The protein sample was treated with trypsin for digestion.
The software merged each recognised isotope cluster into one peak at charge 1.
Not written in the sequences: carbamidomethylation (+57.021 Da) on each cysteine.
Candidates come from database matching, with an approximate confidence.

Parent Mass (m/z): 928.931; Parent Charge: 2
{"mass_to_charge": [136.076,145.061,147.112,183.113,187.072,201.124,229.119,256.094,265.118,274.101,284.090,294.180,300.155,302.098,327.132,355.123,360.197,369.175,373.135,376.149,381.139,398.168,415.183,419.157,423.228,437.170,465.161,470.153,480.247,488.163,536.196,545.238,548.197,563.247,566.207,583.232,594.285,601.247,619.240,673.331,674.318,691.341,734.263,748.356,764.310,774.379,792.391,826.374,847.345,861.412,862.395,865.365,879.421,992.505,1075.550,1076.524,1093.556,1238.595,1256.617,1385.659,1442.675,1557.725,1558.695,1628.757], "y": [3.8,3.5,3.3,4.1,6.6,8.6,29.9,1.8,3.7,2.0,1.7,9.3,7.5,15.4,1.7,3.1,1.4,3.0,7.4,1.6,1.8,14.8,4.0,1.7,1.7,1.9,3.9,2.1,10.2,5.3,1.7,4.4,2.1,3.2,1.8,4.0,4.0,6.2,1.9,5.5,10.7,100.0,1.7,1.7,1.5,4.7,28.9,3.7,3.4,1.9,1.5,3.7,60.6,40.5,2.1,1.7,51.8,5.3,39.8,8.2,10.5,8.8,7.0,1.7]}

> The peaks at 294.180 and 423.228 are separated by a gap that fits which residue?
gap=129.048; residue=glutamate (E); residue mass=129.043

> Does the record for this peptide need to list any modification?
Yes, this peptide has deamidation on N4.

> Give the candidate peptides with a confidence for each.
LDAN[Deamidated]GEYTLSTPNGEFK, near certain, 99%

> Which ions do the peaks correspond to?
136.076 imm Y; 147.112 y(1); 187.072 internal-DA; 201.124 a(2); 229.119 b(2); 265.118 internal-YT; 294.180 y(2); 300.155 b(3); 302.098 internal-DAN[Deamidated]; 373.135 internal-AN[Deamidated]GE; 398.168 internal-PNGE; 415.183 b(4); 423.228 y(3); 465.161 internal-N[Deamidated]GEY; 480.247 y(4); 545.238 internal-PNGEF; 583.232 b(6)-H2O; 594.285 y(5); 601.247 b(6); 673.331 y(6)-H2O; 674.318 y(6)-NH3; 691.341 y(6); 764.310 b(7); 774.379 y(7)-H2O; 792.391 y(7); 847.345 b(8)-H2O; 861.412 y(8)-H2O; 862.395 y(8)-NH3; 865.365 b(8); 879.421 y(8); 992.505 y(9); 1075.550 y(10)-H2O; 1076.524 y(10)-NH3; 1093.556 y(10); 1238.595 y(11)-H2O; 1256.617 y(11); 1385.659 y(12); 1442.675 y(13); 1557.725 y(14); 1628.757 y(15)